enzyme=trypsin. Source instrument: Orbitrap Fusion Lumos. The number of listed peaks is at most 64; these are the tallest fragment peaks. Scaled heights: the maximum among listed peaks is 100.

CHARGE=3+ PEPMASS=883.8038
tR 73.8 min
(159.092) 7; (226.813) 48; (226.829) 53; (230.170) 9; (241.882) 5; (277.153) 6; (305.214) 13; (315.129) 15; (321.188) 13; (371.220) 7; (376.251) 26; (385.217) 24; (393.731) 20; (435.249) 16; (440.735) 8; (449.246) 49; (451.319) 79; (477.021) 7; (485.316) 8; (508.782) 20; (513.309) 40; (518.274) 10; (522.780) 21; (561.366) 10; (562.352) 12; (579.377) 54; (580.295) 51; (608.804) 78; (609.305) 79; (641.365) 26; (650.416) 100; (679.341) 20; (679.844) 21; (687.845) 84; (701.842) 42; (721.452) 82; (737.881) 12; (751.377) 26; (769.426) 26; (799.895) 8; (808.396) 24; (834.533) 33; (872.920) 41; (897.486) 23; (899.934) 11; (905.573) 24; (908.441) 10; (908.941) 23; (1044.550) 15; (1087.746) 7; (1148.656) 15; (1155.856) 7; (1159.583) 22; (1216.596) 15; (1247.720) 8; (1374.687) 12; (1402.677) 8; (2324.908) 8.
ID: [TMTpro]-AHQQQFDGWVNEALAAQK[TMTpro]
How sure: 99%
Not ruled out: nothing close
Modified residues: a TMTpro tag on the N-terminus and a TMTpro tag on K18
Calculated monoisotopic mass: 2648.3956 Da
Mass error: -2.3 ppm
Share of listed intensity explained: 75%
Bonds covered: 17 of 17
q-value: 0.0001
Observed mass: 2648.390 Da
Order not shown by the fragments: none
Marked peaks:
(159.092) 7 <imm. W>; (226.813) 48 <unknown>; (226.829) 53 <unknown>; (230.170) 9 <unknown>; (241.882) 5 <unknown>; (277.153) 6 <unknown>; (305.214) 13 <tag ion>; (315.129) 15 <NEA internal>; (321.188) 13 <b3++>; (371.220) 7 <unknown>; (376.251) 26 <b1+>; (385.217) 24 <b4++>; (393.731) 20 <unknown>; (435.249) 16 <unknown>; (440.735) 8 <b5-NH3++>; (449.246) 49 <b5++>; (451.319) 79 <y1+>; (477.021) 7 <unknown>; (485.316) 8 <a2+>; (508.782) 20 <unknown>; (513.309) 40 <b2+>; (518.274) 10 <unknown>; (522.780) 21 <b6++>; (561.366) 10 <y2-H2O+>; (562.352) 12 <y2-NH3+>; (579.377) 54 <y2+>; (580.295) 51 <b7++>; (608.804) 78 <b8++>; (609.305) 79 <b8++ isotope>; (641.365) 26 <b3+>; (650.416) 100 <y3+>; (679.341) 20 <unknown>; (679.844) 21 <unknown>; (687.845) 84 <unknown>; (701.842) 42 <b9++>; (721.452) 82 <y4+>; (737.881) 12 <unknown>; (751.377) 26 <b10++>; (769.426) 26 <b4+>; (799.895) 8 <unknown>; (808.396) 24 <b11++>; (834.533) 33 <y5+>; (872.920) 41 <b12++>; (897.486) 23 <b5+>; (899.934) 11 <b13-NH3++>; (905.573) 24 <y6+>; (908.441) 10 <b13++>; (908.941) 23 <unknown>; (1044.550) 15 <b6+>; (1087.746) 7 <unknown>; (1148.656) 15 <y8+>; (1155.856) 7 <unknown>; (1159.583) 22 <b7+>; (1216.596) 15 <b8+>; (1247.720) 8 <y9+>; (1374.687) 12 <a9+>; (1402.677) 8 <b9+>; (2324.908) 8 <unknown>.